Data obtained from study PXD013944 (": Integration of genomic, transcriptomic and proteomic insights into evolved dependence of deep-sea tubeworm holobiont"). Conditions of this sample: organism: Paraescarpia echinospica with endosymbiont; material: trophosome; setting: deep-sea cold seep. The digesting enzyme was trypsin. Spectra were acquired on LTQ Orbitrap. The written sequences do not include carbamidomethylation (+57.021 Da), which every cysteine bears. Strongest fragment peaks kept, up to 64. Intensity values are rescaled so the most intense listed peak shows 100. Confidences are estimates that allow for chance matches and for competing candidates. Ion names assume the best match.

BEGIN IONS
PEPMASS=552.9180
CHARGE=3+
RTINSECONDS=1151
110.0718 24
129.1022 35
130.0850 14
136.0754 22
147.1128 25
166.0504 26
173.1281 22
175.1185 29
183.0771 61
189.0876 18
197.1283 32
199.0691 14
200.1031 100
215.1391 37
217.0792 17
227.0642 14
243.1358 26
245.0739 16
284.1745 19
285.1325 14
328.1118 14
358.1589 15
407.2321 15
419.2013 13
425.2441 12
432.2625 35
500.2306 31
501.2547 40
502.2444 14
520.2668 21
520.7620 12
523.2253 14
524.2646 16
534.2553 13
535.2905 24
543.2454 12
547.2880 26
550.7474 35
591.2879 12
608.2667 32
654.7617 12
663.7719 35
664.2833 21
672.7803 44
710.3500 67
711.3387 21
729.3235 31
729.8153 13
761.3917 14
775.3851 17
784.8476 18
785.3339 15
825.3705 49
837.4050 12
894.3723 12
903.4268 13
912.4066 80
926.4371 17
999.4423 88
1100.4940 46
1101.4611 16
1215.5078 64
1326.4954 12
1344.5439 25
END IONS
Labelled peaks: y1 +K at 147.1128, y3 +RE at 432.2625, y4 +D at 547.2880, y5 +Y at 710.3500, y6 +D at 825.3705, y7 +S at 912.4066, y8 +S at 999.4423, y8++ at 500.2306, y9 +T at 1100.4940, y9++ at 550.7474, y10 +D at 1215.5078, y10++ at 608.2667, y11 +E at 1344.5439, y11++ at 672.7803, y12++ +I at 729.3235, b2 +AQ at 200.1031, y1-H2O at 129.1022, y1-NH3 at 130.0850, y11-H2O++ at 663.7719, y13-NH3++ at 784.8476, b2-NH3 at 183.0771, int TS at 189.0876, int IE-CO at 215.1391, int IE at 243.1358, int IED at 358.1589, imm. Y at 136.0754
Call: AQIEDTSSDYDREK
Match probability: 0.99
Not ruled out: n/a
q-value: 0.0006 | Measured neutral mass: 1655.732 Da | Residues whose order the peaks leave open: A1-Q2, R12-E13